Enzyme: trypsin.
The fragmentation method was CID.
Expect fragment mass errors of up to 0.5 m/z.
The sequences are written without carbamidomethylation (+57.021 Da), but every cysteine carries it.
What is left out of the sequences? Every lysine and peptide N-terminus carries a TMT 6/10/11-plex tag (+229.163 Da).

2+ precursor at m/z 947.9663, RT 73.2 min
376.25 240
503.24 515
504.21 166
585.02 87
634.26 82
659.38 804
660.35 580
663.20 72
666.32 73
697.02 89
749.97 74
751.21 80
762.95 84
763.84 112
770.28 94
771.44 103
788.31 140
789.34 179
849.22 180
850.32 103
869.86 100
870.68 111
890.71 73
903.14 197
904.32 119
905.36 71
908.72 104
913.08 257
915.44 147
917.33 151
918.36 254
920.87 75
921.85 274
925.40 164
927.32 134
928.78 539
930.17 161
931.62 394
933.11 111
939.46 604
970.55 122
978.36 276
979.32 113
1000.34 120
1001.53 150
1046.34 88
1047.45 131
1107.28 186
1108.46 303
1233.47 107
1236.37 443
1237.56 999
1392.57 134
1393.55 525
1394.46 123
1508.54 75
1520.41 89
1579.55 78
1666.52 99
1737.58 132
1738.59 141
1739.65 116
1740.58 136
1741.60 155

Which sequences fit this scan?
SADCSVEEEPWK (prob. 0.99)

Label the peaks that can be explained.
376.25 -> y1+, 659.38 -> y3+, 788.31 -> y4+, 917.33 -> y5+, 1046.34 -> y6+, 1392.57 -> y9+, 697.02 -> y9++, 503.24 -> b3+, 663.20 -> b4+, 749.97 -> b5+, 849.22 -> b6+, 978.36 -> b7+, 1107.28 -> b8+, 1236.37 -> b9+, 770.28 -> y4-H2O+, 504.21 -> b3+ isotope, 850.32 -> b6+ isotope, 979.32 -> b7+ isotope

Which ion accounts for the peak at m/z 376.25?
Peak m/z 376.25 -> y1+: the last residue (K), charge 1+.

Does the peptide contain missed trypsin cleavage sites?
Zero.

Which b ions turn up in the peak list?
b3, b4, b5, b6, b7, b8 and b9.